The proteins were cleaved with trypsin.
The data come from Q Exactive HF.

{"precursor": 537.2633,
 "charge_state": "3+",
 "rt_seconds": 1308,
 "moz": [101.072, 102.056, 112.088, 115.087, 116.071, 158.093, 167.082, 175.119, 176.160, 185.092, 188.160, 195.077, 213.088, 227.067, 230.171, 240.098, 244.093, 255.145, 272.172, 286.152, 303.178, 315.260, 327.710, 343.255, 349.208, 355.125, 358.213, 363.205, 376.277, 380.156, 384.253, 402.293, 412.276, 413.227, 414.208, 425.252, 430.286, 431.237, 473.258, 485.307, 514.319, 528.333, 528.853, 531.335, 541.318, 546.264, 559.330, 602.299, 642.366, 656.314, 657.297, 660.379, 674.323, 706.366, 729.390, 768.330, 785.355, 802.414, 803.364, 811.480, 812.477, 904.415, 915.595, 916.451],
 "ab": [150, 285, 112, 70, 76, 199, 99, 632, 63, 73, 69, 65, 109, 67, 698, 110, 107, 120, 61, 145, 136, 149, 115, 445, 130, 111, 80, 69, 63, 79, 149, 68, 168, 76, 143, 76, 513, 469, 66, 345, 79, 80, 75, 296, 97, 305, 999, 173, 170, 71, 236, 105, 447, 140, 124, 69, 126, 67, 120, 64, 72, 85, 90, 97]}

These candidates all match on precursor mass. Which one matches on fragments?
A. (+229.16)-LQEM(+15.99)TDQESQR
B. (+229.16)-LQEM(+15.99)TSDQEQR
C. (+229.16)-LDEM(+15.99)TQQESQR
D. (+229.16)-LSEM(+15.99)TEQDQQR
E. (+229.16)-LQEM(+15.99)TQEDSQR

The answer is (+229.16)-LSEM(+15.99)TEQDQQR, option D. b and y ions that find a matching peak: 3 for A, 3 for B, 3 for C, 11 for D and 3 for E.

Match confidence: firm, 99%
Fragment assignments: b_3 559.33, whole tag 230.17, y_1 175.12, b_2 430.29, y_3 431.24, y_5 674.32, b_1 343.26, y_4 546.26, a_3 531.34, imm(E) 102.06, y_5-NH3 657.30, y_1-NH3 158.09, b_4-CH4SO 642.37, b_2-H2O 412.28, imm(Q) 101.07, a_1 315.26, y_2-NH3 286.15, y_3-NH3 414.21, b_4 706.37, y_2 303.18, y_6-H2O 785.36, y_6 803.36, imm(R-NH3) 112.09, int(QD) 244.09, b_3-H2O 541.32, y_7 904.42, y_3-H2O 413.23, y_5-H2O 656.31, a_2 402.29